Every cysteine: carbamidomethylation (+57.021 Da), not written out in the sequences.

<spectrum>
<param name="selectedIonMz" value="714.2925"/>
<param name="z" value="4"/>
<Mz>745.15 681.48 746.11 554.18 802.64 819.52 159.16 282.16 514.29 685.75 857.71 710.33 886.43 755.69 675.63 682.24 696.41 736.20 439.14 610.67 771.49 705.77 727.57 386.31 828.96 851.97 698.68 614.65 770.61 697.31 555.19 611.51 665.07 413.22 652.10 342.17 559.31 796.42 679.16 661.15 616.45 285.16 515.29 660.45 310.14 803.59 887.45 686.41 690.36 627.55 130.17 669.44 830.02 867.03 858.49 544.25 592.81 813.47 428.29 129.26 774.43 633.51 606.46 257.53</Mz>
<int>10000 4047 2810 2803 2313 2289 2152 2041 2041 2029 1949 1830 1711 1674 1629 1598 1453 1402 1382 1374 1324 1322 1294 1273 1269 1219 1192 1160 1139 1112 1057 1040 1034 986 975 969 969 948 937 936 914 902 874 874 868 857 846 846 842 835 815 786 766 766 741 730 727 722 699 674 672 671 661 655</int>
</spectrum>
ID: unassigned
Measured neutral mass: 2853.141 Da

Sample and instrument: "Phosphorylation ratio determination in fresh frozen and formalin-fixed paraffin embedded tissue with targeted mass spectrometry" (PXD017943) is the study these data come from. The specimen is from Homo sapiens. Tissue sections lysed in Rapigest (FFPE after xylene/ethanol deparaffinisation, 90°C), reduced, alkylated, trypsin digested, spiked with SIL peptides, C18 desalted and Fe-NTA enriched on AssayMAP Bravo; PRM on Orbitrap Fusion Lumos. Experimental condition: material: fresh frozen brain tissue; clinical group: normal brain. Run on Orbitrap Fusion Lumos. Fragments were measured at unit resolution, so match them within 0.5 m/z.